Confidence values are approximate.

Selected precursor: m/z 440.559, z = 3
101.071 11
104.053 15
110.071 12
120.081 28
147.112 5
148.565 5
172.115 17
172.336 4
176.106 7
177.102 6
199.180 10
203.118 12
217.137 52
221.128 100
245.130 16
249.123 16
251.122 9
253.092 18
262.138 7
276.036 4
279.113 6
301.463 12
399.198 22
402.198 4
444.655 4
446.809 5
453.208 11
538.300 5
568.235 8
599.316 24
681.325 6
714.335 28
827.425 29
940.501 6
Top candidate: TFMLIN[+0.9840]SLHDK, 99%
Elemental formula: C59H94N14O18S
Calculated monoisotopic mass: 1318.6591 Da
Backbone bonds with an ion: 8 of 10
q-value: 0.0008
Neutral mass: 1318.655 Da
Order not fixed by the main ion series: T1-F2, S7-L8
Explained peaks:
104.053  M immonium
110.071  H immonium
120.081  F immonium
147.112  y1
217.137  int. ML-CO
221.128  a2
245.130  int. ML
249.123  b2
251.122  int. FM-CO
253.092  int. HD
262.138  y2
279.113  int. FM
399.198  y3
453.208  int. N[+0.9840]SLH
599.316  y5
714.335  y6
827.425  y7
940.501  y8

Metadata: The material is from Sus scrofa domesticus. Cleaved with trypsin. Instrument: Q Exactive HF, HCD.